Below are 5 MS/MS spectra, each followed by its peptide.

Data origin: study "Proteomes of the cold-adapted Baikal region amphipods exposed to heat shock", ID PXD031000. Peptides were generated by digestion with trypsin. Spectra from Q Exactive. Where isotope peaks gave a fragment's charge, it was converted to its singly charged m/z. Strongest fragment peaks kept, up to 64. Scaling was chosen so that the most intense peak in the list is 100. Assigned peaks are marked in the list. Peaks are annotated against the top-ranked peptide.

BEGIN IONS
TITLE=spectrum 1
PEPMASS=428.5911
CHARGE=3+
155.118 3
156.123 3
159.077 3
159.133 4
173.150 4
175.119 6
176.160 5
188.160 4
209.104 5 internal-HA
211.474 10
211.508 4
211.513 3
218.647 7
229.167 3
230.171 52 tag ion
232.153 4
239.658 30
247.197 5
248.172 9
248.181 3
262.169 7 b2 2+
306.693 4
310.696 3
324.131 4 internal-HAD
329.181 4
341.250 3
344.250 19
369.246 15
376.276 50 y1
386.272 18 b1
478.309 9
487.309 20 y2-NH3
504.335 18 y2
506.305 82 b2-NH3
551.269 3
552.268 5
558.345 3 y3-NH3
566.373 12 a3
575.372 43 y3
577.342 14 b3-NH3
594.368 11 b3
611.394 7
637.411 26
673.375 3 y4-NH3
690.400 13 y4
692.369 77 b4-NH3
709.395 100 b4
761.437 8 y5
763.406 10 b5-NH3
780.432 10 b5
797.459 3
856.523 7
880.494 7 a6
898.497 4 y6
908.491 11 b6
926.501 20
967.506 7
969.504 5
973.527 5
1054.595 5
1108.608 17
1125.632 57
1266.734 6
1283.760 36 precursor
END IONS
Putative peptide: (tmt)-RHADAQK(tmt)
Est. probability: 99%
Modifications: a TMT 6/10/11-plex tag on the N-terminus and a TMT 6/10/11-plex tag on K7 | Elemental formula: C49[13C]8H96N16[15N]2O15 | Bond coverage: 6 of 6 | Order taken from the database: none

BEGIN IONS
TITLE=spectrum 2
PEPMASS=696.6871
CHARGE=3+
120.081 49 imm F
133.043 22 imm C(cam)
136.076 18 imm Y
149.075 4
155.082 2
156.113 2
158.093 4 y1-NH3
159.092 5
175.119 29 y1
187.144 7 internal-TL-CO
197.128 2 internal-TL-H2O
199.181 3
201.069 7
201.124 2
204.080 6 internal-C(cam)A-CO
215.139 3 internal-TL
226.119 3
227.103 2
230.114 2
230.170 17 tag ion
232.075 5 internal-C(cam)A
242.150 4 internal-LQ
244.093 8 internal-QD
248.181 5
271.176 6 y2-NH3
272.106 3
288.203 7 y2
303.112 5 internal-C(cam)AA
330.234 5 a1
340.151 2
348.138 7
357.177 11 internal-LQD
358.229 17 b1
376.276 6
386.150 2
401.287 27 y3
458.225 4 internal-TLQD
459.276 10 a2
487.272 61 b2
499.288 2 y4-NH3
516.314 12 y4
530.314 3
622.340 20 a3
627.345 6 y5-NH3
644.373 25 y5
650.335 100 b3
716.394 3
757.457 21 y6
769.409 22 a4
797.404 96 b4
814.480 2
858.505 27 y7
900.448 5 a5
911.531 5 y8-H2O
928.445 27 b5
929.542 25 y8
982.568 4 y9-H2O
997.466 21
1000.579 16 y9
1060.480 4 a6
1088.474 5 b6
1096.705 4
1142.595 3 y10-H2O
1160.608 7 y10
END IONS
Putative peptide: (tmt)-QEYFMC(cam)AATLQDIIR
Est. probability: 99%
Modifications: a TMT 6/10/11-plex tag on the N-terminus and carbamidomethylation on C6 | Elemental formula: C89[13C]4H147N22[15N]O27S2 | Bond coverage: 14 of 14 | Order taken from the database: none

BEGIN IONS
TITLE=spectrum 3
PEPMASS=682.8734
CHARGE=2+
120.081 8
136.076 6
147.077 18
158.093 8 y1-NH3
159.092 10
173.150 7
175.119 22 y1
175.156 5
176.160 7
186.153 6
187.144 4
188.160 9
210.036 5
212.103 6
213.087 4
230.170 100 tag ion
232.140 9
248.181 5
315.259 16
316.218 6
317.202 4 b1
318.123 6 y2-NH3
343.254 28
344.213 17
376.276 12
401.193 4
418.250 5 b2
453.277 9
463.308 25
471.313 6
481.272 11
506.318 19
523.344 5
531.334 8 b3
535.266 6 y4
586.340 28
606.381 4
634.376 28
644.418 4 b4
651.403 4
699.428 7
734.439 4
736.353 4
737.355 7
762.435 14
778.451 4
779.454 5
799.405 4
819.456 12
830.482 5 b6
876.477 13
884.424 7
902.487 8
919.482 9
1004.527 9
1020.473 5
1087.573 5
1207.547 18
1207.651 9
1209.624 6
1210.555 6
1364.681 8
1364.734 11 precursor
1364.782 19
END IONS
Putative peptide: (tmt)-STIIGESLC(cam)R
Est. probability: 90%
Modifications: a TMT 6/10/11-plex tag on the N-terminus and carbamidomethylation on C9 | Elemental formula: C54[13C]4H102N15[15N]O19S | Bond coverage: 6 of 9 | Order taken from the database: G5-E6, S7-C9

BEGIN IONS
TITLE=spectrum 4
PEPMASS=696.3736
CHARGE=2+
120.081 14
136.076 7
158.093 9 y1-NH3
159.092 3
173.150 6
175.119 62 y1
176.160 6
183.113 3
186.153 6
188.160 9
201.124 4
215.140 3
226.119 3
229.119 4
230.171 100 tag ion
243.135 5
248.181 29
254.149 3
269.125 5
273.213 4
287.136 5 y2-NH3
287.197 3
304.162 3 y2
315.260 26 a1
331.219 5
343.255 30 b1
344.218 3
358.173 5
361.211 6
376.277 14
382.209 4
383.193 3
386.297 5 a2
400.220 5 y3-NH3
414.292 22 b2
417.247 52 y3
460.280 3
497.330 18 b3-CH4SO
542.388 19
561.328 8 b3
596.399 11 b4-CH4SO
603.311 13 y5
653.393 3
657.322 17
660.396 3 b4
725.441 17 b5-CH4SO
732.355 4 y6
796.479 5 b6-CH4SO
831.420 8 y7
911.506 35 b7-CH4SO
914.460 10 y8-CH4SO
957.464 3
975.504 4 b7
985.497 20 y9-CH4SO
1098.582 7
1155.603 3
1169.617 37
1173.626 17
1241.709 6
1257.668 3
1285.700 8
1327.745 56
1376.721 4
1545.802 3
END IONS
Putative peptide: (tmt)-LAM(ox)VEADLER
Est. probability: 99%
Modifications: a TMT 6/10/11-plex tag on the N-terminus and oxidation on M3 | Elemental formula: C56[13C]4H103N14[15N]O20S | Bond coverage: 8 of 9 | Order taken from the database: A6-D7

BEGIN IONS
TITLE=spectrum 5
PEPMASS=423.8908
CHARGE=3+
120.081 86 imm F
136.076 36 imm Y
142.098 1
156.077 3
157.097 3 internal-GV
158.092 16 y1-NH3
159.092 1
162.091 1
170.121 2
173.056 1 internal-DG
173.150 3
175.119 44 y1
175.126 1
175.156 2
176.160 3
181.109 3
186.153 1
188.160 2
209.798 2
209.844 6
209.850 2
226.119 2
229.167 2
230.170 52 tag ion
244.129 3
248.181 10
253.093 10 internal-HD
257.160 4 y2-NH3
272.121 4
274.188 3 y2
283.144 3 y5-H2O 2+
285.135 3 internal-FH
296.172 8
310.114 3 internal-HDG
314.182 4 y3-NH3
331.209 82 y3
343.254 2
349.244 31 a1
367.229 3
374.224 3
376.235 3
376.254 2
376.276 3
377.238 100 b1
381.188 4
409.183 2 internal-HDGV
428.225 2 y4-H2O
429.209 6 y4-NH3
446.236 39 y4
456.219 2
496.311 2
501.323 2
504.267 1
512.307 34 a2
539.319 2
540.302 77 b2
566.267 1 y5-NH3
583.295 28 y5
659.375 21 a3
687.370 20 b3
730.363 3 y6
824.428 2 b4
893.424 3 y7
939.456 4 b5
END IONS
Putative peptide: (tmt)-FYFHDGVR
Est. probability: 95%
Modifications: a TMT 6/10/11-plex tag on the N-terminus | Elemental formula: C58[13C]4H85N14[15N]O14 | Bond coverage: 7 of 7 | Order taken from the database: none